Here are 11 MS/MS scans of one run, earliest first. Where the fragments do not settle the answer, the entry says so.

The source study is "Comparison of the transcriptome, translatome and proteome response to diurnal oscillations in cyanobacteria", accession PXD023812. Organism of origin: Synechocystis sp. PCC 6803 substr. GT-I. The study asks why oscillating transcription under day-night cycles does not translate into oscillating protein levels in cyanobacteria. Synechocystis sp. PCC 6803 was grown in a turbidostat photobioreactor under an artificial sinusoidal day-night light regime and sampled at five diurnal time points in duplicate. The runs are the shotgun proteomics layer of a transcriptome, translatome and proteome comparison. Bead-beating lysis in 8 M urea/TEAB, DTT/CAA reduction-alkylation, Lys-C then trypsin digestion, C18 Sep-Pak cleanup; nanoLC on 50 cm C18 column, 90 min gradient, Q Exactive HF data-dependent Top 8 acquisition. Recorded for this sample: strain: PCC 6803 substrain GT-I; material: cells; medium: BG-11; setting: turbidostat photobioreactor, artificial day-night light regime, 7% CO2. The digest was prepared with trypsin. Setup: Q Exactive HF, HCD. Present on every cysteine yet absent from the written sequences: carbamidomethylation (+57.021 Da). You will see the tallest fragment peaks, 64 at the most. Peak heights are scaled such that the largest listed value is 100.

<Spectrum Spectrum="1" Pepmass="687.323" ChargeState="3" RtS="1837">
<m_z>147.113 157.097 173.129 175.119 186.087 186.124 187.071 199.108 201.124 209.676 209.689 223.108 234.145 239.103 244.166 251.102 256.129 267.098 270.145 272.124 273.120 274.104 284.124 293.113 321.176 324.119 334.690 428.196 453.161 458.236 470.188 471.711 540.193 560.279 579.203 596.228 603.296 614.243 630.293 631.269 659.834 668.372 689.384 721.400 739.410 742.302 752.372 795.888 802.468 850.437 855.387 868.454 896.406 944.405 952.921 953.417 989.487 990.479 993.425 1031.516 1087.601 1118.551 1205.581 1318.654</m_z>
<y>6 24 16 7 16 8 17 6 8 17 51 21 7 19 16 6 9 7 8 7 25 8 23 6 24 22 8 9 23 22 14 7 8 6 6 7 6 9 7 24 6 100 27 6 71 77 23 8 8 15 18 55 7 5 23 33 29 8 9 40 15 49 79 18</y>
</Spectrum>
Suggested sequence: (+26.02)-QEGESGQISSYEAPIHSSK - fairly high, 85%
Share of listed intensity explained: 70%
What each peak is: 147.113 -> y(1); 234.145 -> y(2); 321.176 -> y(3); 458.236 -> y(4); 668.372 -> y(6); 334.690 -> y(6) 2+; 739.410 -> y(7); 868.454 -> y(8); 1031.516 -> y(9); 1118.551 -> y(10); 1205.581 -> y(11); 603.296 -> y(11) 2+; 1318.654 -> y(12); 659.834 -> y(12) 2+; 752.372 -> y(14) 2+; 795.888 -> y(15) 2+; 284.124 -> b(2); 470.188 -> b(4); 614.243 -> b(6); 742.302 -> b(7); 855.387 -> b(8); 721.400 -> y(7)-H2O; 850.437 -> y(8)-H2O; 267.098 -> b(2)-NH3; 324.119 -> b(3)-NH3; 453.161 -> b(4)-NH3; 540.193 -> b(5)-NH3; 596.228 -> b(6)-H2O; 256.129 -> a(2); 173.129 -> internal IS-CO; 186.087 -> internal GQ; 187.071 -> internal EG; 201.124 -> internal IS; 223.108 -> internal SY-CO; 251.102 -> internal SY; 273.120 -> internal SGQ; 274.104 -> internal GES; 293.113 -> internal YE

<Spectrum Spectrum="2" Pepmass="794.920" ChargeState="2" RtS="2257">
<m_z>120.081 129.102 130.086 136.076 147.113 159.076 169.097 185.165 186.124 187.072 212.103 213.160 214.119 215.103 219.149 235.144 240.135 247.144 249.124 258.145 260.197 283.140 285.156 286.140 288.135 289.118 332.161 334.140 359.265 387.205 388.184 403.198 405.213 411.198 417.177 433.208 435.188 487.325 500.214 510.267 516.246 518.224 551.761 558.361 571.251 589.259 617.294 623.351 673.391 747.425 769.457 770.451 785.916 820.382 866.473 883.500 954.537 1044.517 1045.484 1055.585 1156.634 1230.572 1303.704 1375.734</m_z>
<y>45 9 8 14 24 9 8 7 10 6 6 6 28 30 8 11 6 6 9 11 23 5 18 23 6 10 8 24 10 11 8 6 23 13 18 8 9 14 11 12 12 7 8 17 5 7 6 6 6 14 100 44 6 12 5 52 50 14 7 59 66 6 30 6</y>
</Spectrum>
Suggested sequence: VN(+0.98)AFTTANPNAQVIK - fairly high, 95%
Share of listed intensity explained: 72%
What each peak is: 147.113 -> y(1); 260.197 -> y(2); 359.265 -> y(3); 487.325 -> y(4); 558.361 -> y(5); 769.457 -> y(7); 883.500 -> y(8); 954.537 -> y(9); 1055.585 -> y(10); 1156.634 -> y(11); 1303.704 -> y(12); 215.103 -> b(2); 286.140 -> b(3); 433.208 -> b(4); 820.382 -> b(8); 1230.572 -> b(12); 129.102 -> y(1)-H2O; 130.086 -> y(1)-NH3; 866.473 -> y(8)-NH3; 516.246 -> b(5)-H2O; 617.294 -> b(6)-H2O; 258.145 -> a(3); 405.213 -> a(4); 785.916 -> precursor-H2O 2+; 159.076 -> internal N(+0.98)A-CO; 185.165 -> internal VI-CO; 187.072 -> internal N(+0.98)A; 212.103 -> internal NP; 213.160 -> internal VI; 249.124 -> internal FT; 283.140 -> internal ANP; 334.140 -> internal N(+0.98)AF; 388.184 -> internal TTAN; 411.198 -> internal PNAQ; 435.188 -> internal N(+0.98)AFT; 510.267 -> internal PNAQV; 623.351 -> internal PNAQVI; 120.081 -> imm F

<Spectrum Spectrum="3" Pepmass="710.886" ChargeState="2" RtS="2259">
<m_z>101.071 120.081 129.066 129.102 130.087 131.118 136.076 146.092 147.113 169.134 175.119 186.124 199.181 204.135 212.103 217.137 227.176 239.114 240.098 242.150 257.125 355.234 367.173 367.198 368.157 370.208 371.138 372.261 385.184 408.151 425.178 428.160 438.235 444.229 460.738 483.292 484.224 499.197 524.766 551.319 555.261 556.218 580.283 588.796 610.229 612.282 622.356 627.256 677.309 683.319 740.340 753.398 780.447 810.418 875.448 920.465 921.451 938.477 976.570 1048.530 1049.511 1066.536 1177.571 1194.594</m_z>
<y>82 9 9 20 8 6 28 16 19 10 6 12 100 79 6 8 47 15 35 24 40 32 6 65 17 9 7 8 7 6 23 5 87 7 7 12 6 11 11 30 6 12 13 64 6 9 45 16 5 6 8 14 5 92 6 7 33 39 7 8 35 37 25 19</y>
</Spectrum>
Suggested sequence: LLQQQGMAIAYGK - high, 99%
Share of listed intensity explained: 72%
What each peak is: 147.113 -> y(1); 204.135 -> y(2); 367.198 -> y(3); 438.235 -> y(4); 551.319 -> y(5); 622.356 -> y(6); 753.398 -> y(7); 810.418 -> y(8); 938.477 -> y(9); 1066.536 -> y(10); 1194.594 -> y(11); 227.176 -> b(2); 355.234 -> b(3); 483.292 -> b(4); 129.102 -> y(1)-H2O; 130.087 -> y(1)-NH3; 186.124 -> y(2)-H2O; 921.451 -> y(9)-NH3; 1049.511 -> y(10)-NH3; 1177.571 -> y(11)-NH3; 199.181 -> a(2); 242.150 -> internal LQ; 257.125 -> internal QQ; 370.208 -> internal LQQ; 385.184 -> internal QQQ; 101.071 -> imm Q; 136.076 -> imm Y

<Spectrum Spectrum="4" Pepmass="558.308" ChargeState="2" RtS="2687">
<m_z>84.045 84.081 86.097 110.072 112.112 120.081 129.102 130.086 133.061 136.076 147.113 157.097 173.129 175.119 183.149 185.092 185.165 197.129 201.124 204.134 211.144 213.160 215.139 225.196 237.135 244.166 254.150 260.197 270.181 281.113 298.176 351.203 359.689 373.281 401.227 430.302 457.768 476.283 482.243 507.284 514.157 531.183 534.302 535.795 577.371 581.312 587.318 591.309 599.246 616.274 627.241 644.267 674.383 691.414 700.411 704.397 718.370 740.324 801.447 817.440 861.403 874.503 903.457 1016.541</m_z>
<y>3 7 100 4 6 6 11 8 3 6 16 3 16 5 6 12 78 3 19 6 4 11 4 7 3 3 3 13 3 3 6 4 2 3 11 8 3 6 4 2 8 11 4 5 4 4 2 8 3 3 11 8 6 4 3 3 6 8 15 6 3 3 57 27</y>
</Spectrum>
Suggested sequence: VIN(-17.03)DNFGIIK - low, 55% or VINDN(-17.03)FGIIK - very low, 15%
Localization is not certain.
What each peak is, taking the likeliest candidate: 147.113 -> y(1); 260.197 -> y(2); 373.281 -> y(3); 430.302 -> y(4); 577.371 -> y(5); 691.414 -> y(6); 903.457 -> y(8); 1016.541 -> y(9); 213.160 -> b(2); 129.102 -> y(1)-H2O; 130.086 -> y(1)-NH3; 674.383 -> y(6)-NH3; 185.165 -> a(2); 84.081 -> imm K-NH3; 86.097 -> imm L/I; 120.081 -> imm F

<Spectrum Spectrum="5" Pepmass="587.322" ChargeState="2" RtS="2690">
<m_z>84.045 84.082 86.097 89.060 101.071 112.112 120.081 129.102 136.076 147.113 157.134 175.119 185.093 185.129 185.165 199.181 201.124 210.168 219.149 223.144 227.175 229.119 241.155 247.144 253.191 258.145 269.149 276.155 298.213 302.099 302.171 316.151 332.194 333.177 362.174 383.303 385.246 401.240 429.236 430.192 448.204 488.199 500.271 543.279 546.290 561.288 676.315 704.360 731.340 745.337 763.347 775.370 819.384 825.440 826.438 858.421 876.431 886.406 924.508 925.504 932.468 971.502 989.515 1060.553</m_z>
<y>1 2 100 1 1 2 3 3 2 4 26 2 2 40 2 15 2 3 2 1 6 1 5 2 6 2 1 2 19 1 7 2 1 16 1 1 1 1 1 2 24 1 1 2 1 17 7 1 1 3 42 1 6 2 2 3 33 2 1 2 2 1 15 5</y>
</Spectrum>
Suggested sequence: LAILSDIN(+0.98)GEK - high, 99%
Share of listed intensity explained: 84%
What each peak is: 147.113 -> y(1); 276.155 -> y(2); 333.177 -> y(3); 448.204 -> y(4); 561.288 -> y(5); 676.315 -> y(6); 763.347 -> y(7); 876.431 -> y(8); 989.515 -> y(9); 1060.553 -> y(10); 185.129 -> b(2); 298.213 -> b(3); 129.102 -> y(1)-H2O; 258.145 -> y(2)-H2O; 316.151 -> y(3)-NH3; 430.192 -> y(4)-H2O; 543.279 -> y(5)-H2O; 745.337 -> y(7)-H2O; 858.421 -> y(8)-H2O; 971.502 -> y(9)-H2O; 157.134 -> a(2); 199.181 -> internal IL-CO; 201.124 -> internal LS; 227.175 -> internal IL; 229.119 -> internal DI; 302.099 -> internal N(+0.98)GE; 385.246 -> internal AILS; 429.236 -> internal ILSD; 84.045 -> imm E-H2O; 84.082 -> imm K-NH3; 86.097 -> imm L/I

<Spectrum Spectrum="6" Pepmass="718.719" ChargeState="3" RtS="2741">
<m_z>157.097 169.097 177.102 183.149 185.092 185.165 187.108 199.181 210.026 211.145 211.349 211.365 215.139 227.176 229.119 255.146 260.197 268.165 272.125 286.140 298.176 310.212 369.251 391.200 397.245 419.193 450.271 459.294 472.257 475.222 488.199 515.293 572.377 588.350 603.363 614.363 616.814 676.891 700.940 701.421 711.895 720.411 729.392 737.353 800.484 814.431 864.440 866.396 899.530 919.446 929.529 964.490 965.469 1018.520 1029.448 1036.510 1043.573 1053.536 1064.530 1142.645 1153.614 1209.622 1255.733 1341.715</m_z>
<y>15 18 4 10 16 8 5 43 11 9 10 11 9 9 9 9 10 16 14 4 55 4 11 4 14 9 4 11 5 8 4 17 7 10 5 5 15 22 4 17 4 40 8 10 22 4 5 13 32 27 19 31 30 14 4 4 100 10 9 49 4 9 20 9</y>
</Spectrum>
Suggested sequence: LIN(+0.98)SVADVVNNDPTIGDRLK - low, 40% or LINSVADVVN(+0.98)NDPTIGDRLK - very low, 10% or LINSVADVVNN(+0.98)DPTIGDRLK - very low, 10%
What each peak is, taking the likeliest candidate: 260.197 -> y(2); 588.350 -> y(5); 899.530 -> y(8); 450.271 -> y(8) 2+; 1341.715 -> y(12); 964.490 -> y(18) 2+; 227.176 -> b(2); 711.895 -> y(13)-H2O 2+; 199.181 -> a(2)

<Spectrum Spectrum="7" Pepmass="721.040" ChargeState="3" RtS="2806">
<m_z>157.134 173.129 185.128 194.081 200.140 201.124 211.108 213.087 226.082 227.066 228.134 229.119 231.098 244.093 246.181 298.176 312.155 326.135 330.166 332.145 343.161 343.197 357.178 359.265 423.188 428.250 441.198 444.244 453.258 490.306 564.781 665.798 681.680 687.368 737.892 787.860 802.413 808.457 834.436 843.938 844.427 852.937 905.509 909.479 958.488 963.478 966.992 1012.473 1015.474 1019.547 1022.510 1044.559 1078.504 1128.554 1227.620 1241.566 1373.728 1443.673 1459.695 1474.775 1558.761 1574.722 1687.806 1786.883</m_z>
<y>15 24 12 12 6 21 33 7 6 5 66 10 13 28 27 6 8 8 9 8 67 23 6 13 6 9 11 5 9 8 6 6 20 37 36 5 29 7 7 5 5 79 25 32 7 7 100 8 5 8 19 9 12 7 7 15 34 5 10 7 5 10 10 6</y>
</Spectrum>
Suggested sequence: VQDITETPCVERELMLVK isolated at M+1 - high, 99%
Share of listed intensity explained: 68%
What each peak is: 246.181 -> y(2); 359.265 -> y(3); 490.306 -> y(4); 1373.728 -> y(11); 687.368 -> y(11) 2+; 1474.775 -> y(12); 737.892 -> y(12) 2+; 802.413 -> y(13) 2+; 852.937 -> y(14) 2+; 909.479 -> y(15) 2+; 966.992 -> y(16) 2+; 228.134 -> b(2); 343.161 -> b(3); 843.938 -> y(14)-H2O 2+; 844.427 -> y(14)-NH3 2+; 958.488 -> y(16)-NH3 2+; 1022.510 -> y(17)-NH3 2+; 211.108 -> b(2)-NH3; 326.135 -> b(3)-NH3; 200.140 -> a(2); 201.124 -> internal DI-CO; 213.087 -> internal TE-H2O; 229.119 -> internal DI; 231.098 -> internal TE; 244.093 -> internal QD; 312.155 -> internal DIT-H2O; 330.166 -> internal DIT; 332.145 -> internal TET; 357.178 -> internal QDI

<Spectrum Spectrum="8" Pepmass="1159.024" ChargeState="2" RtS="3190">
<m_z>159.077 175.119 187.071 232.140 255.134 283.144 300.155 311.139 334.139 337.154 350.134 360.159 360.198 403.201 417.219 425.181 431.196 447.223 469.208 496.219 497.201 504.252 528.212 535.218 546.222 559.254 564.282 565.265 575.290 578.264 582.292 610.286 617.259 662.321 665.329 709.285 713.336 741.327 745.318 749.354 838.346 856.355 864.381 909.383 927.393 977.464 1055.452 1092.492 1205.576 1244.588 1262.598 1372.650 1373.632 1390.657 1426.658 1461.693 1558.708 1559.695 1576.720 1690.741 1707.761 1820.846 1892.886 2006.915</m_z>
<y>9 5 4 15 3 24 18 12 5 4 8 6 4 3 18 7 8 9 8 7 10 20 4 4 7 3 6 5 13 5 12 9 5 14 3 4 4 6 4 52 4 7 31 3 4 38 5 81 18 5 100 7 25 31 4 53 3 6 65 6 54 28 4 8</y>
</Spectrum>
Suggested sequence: FYN(+0.98)ALMDAQGIDLDSSASGQGR - low, 45%
What each peak is: 175.119 -> y(1); 232.140 -> y(2); 360.198 -> y(3); 417.219 -> y(4); 504.252 -> y(5); 575.290 -> y(6); 662.321 -> y(7); 749.354 -> y(8); 864.381 -> y(9); 977.464 -> y(10); 1092.492 -> y(11); 1205.576 -> y(12); 1262.598 -> y(13); 1390.657 -> y(14); 1461.693 -> y(15); 1576.720 -> y(16); 1707.761 -> y(17); 1820.846 -> y(18); 2006.915 -> y(20); 311.139 -> b(2); 497.201 -> b(4); 610.286 -> b(5); 741.327 -> b(6); 856.355 -> b(7); 927.393 -> b(8); 1055.452 -> b(9); 1244.588 -> y(13)-H2O; 1372.650 -> y(14)-H2O; 1373.632 -> y(14)-NH3; 1558.708 -> y(16)-H2O; 1559.695 -> y(16)-NH3; 1690.741 -> y(17)-NH3; 838.346 -> b(7)-H2O; 909.383 -> b(8)-H2O; 283.144 -> a(2); 469.208 -> a(4); 582.292 -> a(5); 713.336 -> a(6); 159.077 -> internal SA; 187.071 -> internal N(+0.98)A; 300.155 -> internal N(+0.98)AL; 350.134 -> internal YN(+0.98)A; 360.159 -> internal LMD; 431.196 -> internal N(+0.98)ALM

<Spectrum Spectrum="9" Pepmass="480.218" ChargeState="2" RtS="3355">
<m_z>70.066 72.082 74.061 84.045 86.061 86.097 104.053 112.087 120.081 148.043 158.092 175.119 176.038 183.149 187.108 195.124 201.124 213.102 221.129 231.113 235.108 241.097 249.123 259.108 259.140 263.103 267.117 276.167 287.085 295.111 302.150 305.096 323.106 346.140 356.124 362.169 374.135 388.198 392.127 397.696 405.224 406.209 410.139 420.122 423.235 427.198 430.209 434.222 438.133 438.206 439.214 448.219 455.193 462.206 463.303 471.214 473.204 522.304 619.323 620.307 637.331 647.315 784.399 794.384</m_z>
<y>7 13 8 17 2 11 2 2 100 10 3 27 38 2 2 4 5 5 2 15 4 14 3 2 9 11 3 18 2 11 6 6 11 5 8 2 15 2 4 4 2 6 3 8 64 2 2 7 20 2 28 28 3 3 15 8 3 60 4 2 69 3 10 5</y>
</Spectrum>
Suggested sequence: (+27.99)-M(+15.99)FDVFTR - fairly high, 90%
Share of listed intensity explained: 78%
What each peak is: 175.119 -> y(1); 276.167 -> y(2); 423.235 -> y(3); 522.304 -> y(4); 637.331 -> y(5); 784.399 -> y(6); 176.038 -> b(1); 323.106 -> b(2); 438.133 -> b(3); 158.092 -> y(1)-NH3; 259.140 -> y(2)-NH3; 405.224 -> y(3)-H2O; 406.209 -> y(3)-NH3; 619.323 -> y(5)-H2O; 620.307 -> y(5)-NH3; 259.108 -> b(2)-CH4SO; 305.096 -> b(2)-H2O; 374.135 -> b(3)-CH4SO; 420.122 -> b(3)-H2O; 473.204 -> b(4)-CH4SO; 148.043 -> a(1); 295.111 -> a(2); 410.139 -> a(3); 448.219 -> precursor-CH4SO 2+; 471.214 -> precursor-H2O 2+; 221.129 -> internal FT-CO; 231.113 -> internal FT-H2O; 235.108 -> internal FD-CO; 249.123 -> internal FT; 263.103 -> internal FD; 362.169 -> internal FDV; 72.082 -> imm V; 74.061 -> imm T; 104.053 -> imm M; 112.087 -> imm R-NH3; 120.081 -> imm F

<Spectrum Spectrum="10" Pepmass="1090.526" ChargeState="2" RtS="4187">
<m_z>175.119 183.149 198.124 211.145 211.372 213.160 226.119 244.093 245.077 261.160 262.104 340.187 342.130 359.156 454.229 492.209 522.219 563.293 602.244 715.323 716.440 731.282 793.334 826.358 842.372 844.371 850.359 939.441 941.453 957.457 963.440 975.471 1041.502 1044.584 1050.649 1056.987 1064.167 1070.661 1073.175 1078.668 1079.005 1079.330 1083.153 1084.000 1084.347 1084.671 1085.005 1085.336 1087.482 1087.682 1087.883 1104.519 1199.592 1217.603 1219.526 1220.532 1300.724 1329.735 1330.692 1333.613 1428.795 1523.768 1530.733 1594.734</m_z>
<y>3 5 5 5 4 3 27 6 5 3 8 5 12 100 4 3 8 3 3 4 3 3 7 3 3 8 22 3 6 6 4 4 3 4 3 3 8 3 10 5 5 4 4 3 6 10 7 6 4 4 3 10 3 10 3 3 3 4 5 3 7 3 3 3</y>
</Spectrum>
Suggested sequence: FLIGN(+0.98)DSQVELIGPSSYPQD - medium, 70% or FLIGNDSQ(+0.98)VELIGPSSYPQD - very low, 15%
Localization is not certain.
What each peak is, taking the likeliest candidate: 262.104 -> y(2); 359.156 -> y(3); 522.219 -> y(4); 793.334 -> y(7); 850.359 -> y(8); 963.440 -> y(9); 261.160 -> b(2); 975.471 -> b(9); 1104.519 -> b(10); 1217.603 -> b(11); 1330.692 -> b(12); 244.093 -> y(2)-H2O; 245.077 -> y(2)-NH3; 342.130 -> y(3)-NH3; 957.457 -> b(9)-H2O; 1087.482 -> b(10)-NH3; 1199.592 -> b(11)-H2O; 198.124 -> internal PQ-CO; 226.119 -> internal PQ

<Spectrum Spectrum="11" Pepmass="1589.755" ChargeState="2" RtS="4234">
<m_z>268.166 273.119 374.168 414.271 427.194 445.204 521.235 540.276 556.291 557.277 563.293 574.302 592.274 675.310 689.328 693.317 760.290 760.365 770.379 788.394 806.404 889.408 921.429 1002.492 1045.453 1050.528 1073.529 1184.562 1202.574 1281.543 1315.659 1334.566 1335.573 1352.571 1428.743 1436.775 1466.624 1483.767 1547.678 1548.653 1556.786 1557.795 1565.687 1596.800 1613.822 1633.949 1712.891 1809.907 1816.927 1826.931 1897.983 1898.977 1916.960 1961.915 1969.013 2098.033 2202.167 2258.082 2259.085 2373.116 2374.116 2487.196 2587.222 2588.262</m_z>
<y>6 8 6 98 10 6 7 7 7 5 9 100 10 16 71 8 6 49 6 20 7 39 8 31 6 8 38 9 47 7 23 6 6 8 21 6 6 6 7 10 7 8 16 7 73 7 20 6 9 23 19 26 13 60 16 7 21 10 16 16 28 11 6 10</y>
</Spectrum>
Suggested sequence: FTSGQATIDCEAANVGQLIEALEAN(+0.98)CPGIK - high, 99%
Share of listed intensity explained: 83%
What each peak is: 414.271 -> y(4); 574.302 -> y(5); 689.328 -> y(6); 760.365 -> y(7); 889.408 -> y(8); 1002.492 -> y(9); 1073.529 -> y(10); 1202.574 -> y(11); 1315.659 -> y(12); 1428.743 -> y(13); 1556.786 -> y(14); 1613.822 -> y(15); 1712.891 -> y(16); 1826.931 -> y(17); 1897.983 -> y(18); 1969.013 -> y(19); 2098.033 -> y(20); 2258.082 -> y(21); 2373.116 -> y(22); 2587.222 -> y(24); 521.235 -> b(5); 592.274 -> b(6); 693.317 -> b(7); 806.404 -> b(8); 921.429 -> b(9); 1281.543 -> b(12); 1352.571 -> b(13); 1466.624 -> b(14); 1565.687 -> b(15); 557.277 -> y(5)-NH3; 1184.562 -> y(11)-H2O; 1596.800 -> y(15)-NH3; 1809.907 -> y(17)-NH3; 675.310 -> b(7)-H2O; 788.394 -> b(8)-H2O; 1334.566 -> b(13)-H2O; 1547.678 -> b(15)-H2O; 1548.653 -> b(15)-NH3; 268.166 -> internal PGI; 273.119 -> internal SGQ; 374.168 -> internal TSGQ; 1335.573 -> b(13)-H2O M+1; 1557.795 -> y(14) M+1; 1898.977 -> y(18) M+1; 2259.085 -> y(21) M+1; 2374.116 -> y(22) M+1